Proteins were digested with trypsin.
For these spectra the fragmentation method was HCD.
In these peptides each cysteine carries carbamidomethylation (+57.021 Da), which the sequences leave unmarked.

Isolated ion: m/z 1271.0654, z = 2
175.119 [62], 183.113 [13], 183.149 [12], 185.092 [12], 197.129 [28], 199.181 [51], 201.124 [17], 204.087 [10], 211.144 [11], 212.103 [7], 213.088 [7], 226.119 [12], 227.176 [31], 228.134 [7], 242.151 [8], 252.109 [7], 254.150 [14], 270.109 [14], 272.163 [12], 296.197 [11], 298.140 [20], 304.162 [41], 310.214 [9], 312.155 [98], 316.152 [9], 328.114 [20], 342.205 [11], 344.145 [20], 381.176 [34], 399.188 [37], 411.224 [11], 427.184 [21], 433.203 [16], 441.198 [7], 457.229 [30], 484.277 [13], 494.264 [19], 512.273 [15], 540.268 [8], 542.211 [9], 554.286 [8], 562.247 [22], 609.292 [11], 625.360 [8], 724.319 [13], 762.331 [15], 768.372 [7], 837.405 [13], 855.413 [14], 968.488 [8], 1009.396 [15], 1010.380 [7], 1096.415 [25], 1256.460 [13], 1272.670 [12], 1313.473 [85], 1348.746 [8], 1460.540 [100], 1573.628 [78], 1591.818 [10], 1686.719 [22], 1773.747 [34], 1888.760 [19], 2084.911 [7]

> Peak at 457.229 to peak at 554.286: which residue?
It works out to 97.057, which fits proline (P) (residue mass 97.053).

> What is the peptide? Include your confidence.
LLDDPVDSIIFGCSSCAEEEER (near certain)

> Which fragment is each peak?
175.119,y1
183.113,internal-SI-H2O
185.092,internal-DP-CO
197.129,internal-PV
199.181,a2
201.124,internal-SI
213.088,internal-DP
227.176,b2
298.140,internal-DSI-H2O
304.162,y2
312.155,internal-DPV
316.152,internal-DSI
328.114,internal-DDP
342.205,b3
344.145,internal-LDD
399.188,internal-PVDS
427.184,internal-DDPV
433.203,y3
441.198,internal-LDDP
457.229,b4
512.273,internal-PVDSI
554.286,b5
562.247,y4
625.360,internal-PVDSII
762.331,y6
768.372,b7
837.405,b8-H2O
855.413,b8
968.488,b9
1009.396,y8
1096.415,y9
1256.460,y10
1313.473,y11
1460.540,y12
1573.628,y13
1686.719,y14
1773.747,y15
1888.760,y16
2084.911,y18

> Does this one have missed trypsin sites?
No missed cleavages.